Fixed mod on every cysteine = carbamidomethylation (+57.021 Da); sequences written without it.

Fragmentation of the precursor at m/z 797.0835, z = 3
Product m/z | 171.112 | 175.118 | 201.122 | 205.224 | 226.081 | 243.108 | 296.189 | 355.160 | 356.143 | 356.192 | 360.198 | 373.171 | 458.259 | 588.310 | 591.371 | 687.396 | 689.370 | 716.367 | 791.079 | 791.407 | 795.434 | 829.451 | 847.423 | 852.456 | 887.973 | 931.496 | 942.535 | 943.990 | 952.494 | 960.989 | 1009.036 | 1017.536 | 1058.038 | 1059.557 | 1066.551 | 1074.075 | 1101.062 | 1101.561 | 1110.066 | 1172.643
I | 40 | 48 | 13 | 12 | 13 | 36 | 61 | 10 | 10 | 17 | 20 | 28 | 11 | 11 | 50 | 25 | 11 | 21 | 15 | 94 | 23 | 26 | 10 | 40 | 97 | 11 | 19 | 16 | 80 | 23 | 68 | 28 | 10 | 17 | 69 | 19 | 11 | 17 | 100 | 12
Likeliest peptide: [Acetyl]-KSDLEANSEALIQEIDFLRR
Est. probability: 0.90
Theoretical neutral mass: 2388.2285 Da
Precursor mass error: +0.1 ppm
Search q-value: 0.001
Measured neutral mass: 2388.229 Da
Fragment matches:
1110.066 y19²⁺
887.973 y15²⁺
791.407 precursor-NH3³⁺
952.494 y16²⁺
1066.551 y18²⁺
1009.036 y17²⁺
296.189 y4²⁺
591.371 y4
175.118 y1
852.456 y14²⁺
171.112 b1
373.171 b3
687.396 y11²⁺
795.434 y13²⁺
1059.557 y8-NH3
1101.561 y19-NH3²⁺
943.990 y16-NH3²⁺
791.079 precursor-H2O³⁺
1172.643 y9-NH3
931.496 y7-NH3
689.370 y5-NH3
1101.062 y19-H2O²⁺
1058.038 y18-NH3²⁺
356.143 b3-NH3
355.160 b3-H2O

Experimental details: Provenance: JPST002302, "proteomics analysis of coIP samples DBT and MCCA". The sample was sourced from Mus musculus. Sample conditions: genotype: wild type; treatment: anti-MCCA antibody pull-down. Proteins were digested with trypsin. Instrument used: Q Exactive. Fragmentation used: HCD.